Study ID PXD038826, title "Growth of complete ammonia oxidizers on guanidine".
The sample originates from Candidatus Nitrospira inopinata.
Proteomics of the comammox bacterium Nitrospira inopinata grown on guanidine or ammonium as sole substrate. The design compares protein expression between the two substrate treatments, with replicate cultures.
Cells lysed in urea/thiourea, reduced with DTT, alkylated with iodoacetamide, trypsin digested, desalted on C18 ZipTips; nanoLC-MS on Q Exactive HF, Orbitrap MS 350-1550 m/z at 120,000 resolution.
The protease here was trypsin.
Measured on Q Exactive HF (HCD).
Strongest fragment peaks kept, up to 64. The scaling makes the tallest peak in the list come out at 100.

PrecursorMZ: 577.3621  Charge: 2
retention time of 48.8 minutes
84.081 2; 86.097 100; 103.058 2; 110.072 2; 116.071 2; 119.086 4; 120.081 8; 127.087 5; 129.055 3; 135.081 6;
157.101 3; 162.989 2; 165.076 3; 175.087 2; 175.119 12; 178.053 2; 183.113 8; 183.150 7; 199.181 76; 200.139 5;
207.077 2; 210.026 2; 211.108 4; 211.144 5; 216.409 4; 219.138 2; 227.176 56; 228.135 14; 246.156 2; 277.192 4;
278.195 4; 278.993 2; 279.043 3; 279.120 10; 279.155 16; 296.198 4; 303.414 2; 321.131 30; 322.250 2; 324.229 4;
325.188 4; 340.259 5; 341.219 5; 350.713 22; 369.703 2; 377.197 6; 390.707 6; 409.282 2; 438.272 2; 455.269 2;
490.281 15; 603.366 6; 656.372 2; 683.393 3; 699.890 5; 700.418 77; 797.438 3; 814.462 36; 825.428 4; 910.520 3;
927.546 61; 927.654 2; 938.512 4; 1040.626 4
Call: IILNPILMAR
Posterior probability: 99%
Chemical formula: C53H96N14O12S
Calculated monoisotopic mass: 1152.7053 Da
Intensity explained: 76%
Bond coverage: 9 of 9
Source protein: Multidrug efflux system protein (acrB, A0A0S4KMK0)
Organism: Candidatus Nitrospira
Fragment ions: 86.097 imm(L/I); 700.418 y6; 199.181 a2; 927.546 y8; 227.176 b2; 814.462 y7; 350.713 y6++; 490.281 y4; 228.135 int LN; 175.119 y1; 183.150 int PI-CO; 603.366 y5; 377.197 y3; 340.259 b3; 341.219 int ILN; 200.139 int LN-CO; 211.144 int PI; 325.188 int LNP; 1040.626 y9; 324.229 int PIL; 683.393 y6-NH3; 797.438 y7-NH3; 910.520 y8-NH3; 246.156 y2; 438.272 int ILNP; 322.250 b3-H2O; 455.269 int PILM